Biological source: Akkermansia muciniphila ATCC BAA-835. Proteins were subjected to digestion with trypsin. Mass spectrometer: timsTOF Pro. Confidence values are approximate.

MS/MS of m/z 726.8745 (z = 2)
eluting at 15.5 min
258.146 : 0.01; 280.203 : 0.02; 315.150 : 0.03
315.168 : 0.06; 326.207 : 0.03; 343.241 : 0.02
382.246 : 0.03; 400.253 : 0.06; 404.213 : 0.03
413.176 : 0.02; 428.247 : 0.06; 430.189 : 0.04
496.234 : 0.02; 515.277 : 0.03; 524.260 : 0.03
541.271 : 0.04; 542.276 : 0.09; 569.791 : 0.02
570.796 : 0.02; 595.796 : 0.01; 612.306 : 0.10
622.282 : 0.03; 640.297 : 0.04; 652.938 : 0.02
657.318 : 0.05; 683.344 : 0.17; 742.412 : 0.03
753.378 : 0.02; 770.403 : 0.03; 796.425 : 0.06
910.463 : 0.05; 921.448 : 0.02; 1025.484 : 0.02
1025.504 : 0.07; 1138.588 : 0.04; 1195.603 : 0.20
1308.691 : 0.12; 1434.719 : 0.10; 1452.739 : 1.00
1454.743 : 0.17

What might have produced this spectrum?
SGLGLDNIAAHEQK, 0.99

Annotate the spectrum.
258.146 is b3, 315.168 is b4, 400.253 is a5, 404.213 is y3, 428.247 is b5, 541.271 is y4, 569.791 is y10++, 612.306 is y5, 640.297 is b7-NH3, 657.318 is b7, 683.344 is y6, 742.412 is a8, 753.378 is b8-NH3, 770.403 is b8, 796.425 is y7, 910.463 is y8, 1025.504 is y9, 1138.588 is y10, 1195.603 is y11, 1308.691 is y12, 1452.739 is precursor

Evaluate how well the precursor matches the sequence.
Against the calculated m/z of 726.8757, the error is -1.7 ppm.

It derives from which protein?
Cysteine desulfurase (Amuc_0193, B2UM88), residues 296 to 309.

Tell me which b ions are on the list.
b3, b4, b5, b7 and b8.